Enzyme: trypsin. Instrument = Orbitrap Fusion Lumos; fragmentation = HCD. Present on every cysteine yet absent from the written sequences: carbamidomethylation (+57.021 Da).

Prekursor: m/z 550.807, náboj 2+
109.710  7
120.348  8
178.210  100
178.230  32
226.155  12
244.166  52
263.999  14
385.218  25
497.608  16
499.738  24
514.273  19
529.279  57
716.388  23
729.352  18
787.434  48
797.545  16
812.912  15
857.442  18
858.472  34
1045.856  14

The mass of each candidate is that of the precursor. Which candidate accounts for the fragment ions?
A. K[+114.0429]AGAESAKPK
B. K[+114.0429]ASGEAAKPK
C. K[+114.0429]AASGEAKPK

Chosen: C (K[+114.0429]AASGEAKPK). Ion matches (b and y): 5 for A, 5 for B and 8 for C.

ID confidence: 0.99
Fragment assignments: 226.155 -> y2-H2O, 244.166 -> y2, 385.218 -> b3, 529.279 -> b5, 716.388 -> y7, 729.352 -> b7, 787.434 -> y8, 857.442 -> b8, 858.472 -> y9